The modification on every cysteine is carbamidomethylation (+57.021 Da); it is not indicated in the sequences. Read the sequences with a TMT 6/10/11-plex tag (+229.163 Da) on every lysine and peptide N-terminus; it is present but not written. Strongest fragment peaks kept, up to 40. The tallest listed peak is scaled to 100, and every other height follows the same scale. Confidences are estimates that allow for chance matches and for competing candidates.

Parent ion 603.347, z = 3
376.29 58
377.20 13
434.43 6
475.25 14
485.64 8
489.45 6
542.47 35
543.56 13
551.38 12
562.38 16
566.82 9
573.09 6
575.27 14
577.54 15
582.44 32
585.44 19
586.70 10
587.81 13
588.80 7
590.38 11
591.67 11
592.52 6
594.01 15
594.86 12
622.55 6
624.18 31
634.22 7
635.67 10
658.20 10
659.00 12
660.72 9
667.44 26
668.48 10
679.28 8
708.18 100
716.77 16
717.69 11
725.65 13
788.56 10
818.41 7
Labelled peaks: [(376.29, "y1 +K"), (475.25, "y2 +V"), (562.38, "y3 +S"), (542.47, "b7^2"), (624.18, "b8^2 +Y"), (667.44, "b9^2 +S"), (708.18, "b10-H2O^2"), (377.20, "y1 iso1")]
Putative IDs:
#1 DTLTYFIYSVK (0.99)
Calculated monoisotopic mass: 1807.0173 Da
Share of listed intensity explained: 45%
Protein: Histone deacetylase complex subunit SAP30 (SAP30, O75446)
Species: Homo sapiens
Measured neutral mass: 1807.019 Da
Residues whose order the peaks leave open: D1-I7

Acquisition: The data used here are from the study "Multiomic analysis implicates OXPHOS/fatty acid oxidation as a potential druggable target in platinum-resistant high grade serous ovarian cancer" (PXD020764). Sample origin: Homo sapiens. Sample conditions: material: cells; health: high grade serous ovarian cancer; extract: acetyl-lysine peptide enrichment (acetylome); multiplexed conditions: cell line pairs (platinum-sensitive and resistant), carboplatin 8 h, 24 h or vehicle, plus bridge channel. The proteins underwent trypsin digestion. Spectra were acquired by CID fragmentation; the instrument was Orbitrap Fusion. Fragment masses are of low resolution, good to about 0.5 m/z.